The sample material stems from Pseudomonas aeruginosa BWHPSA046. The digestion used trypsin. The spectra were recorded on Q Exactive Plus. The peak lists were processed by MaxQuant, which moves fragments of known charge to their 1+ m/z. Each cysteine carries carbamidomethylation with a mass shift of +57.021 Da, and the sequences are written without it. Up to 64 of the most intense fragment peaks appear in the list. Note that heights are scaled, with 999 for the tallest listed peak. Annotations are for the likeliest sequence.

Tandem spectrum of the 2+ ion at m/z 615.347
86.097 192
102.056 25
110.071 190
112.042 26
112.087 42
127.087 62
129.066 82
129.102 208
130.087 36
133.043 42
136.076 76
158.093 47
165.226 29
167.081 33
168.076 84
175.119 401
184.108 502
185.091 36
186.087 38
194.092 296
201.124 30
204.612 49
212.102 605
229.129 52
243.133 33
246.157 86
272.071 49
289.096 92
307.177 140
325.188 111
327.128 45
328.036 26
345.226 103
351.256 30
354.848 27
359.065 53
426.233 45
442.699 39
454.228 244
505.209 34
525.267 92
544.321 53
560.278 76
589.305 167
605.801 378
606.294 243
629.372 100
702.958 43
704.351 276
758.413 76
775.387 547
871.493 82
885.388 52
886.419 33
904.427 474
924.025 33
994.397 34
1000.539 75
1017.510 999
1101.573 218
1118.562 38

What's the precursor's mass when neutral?
First m/z − 1.00728, then × 2: 1228.679 Da.

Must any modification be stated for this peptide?
No, nothing to report.

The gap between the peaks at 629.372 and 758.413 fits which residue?
The gap comes to 129.041. The residue that fits is glutamate (E), residue mass 129.043.

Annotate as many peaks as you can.
m/z 175.119: y1
m/z 1101.573: y11
m/z 86.097: immonium L/I
m/z 629.372: y7
m/z 246.157: y2
m/z 871.493: y9
m/z 758.413: y8
m/z 1000.539: y10
m/z 229.129: y2-NH3
m/z 158.093: y1-NH3
m/z 112.087: immonium R-NH3
m/z 102.056: immonium E

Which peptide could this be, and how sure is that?
KTELEGAALAAR (prob. 99%)

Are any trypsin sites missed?
The chain stayed uncut after K1, which makes 1.

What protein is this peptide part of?
Phenylalanine--tRNA ligase alpha subunit (pheS, Q9I0A3), residues 75 to 86.

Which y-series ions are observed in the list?
y1, y2, y7, y8, y9, y10 and y11.

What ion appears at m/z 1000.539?
m/z 1000.539: y10, the last 10 residues (ELEGAALAAR), charge 1+.